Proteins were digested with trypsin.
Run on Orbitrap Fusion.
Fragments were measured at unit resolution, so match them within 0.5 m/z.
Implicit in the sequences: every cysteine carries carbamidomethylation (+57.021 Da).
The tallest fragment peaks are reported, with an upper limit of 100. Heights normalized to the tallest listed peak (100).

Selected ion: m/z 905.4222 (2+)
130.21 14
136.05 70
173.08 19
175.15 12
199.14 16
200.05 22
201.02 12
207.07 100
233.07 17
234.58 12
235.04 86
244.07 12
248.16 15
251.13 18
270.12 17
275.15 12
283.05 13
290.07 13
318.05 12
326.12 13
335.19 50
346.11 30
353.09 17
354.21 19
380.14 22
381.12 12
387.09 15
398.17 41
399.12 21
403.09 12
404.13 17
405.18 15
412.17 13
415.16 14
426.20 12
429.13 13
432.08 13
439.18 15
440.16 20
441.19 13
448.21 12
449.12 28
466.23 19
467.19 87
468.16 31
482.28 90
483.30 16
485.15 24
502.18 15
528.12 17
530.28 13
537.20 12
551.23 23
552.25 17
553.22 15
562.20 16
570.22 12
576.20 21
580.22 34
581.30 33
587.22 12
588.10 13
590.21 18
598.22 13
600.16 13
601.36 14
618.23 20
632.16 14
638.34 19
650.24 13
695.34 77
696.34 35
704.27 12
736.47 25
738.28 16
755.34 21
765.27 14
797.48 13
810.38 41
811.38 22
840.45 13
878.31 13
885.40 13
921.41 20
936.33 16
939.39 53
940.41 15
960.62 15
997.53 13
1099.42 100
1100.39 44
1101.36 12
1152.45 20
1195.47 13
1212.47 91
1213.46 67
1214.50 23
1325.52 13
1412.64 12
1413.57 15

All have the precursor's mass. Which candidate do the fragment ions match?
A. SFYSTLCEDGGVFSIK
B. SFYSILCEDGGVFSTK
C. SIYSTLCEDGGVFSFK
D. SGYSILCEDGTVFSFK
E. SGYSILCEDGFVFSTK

Candidate B.

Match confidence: confident
Annotated peaks: 207.07 is a2 | 1099.42 is y10 | 1212.47 is y11 | 482.28 is y4 | 467.19 is b4-H2O | 235.04 is b2 | 695.34 is y7 | 136.05 is imm(Y) | 1213.46 is y11 13C | 939.39 is y9 | 335.19 is y3 | 1100.39 is y10 13C | 398.17 is b3 | 810.38 is y8 | 696.34 is y7 13C | 580.22 is b5-H2O | 468.16 is b4-H2O 13C | 485.15 is b4 | 811.38 is y8 13C | 380.14 is b3-H2O | 921.41 is y9-H2O | 638.34 is y6 | 483.30 is y4 13C | 248.16 is y2 | 940.41 is y9 13C | 598.22 is b5 | 1195.47 is y11-NH3 | 1325.52 is y12 | 570.22 is a5 | 1412.64 is y13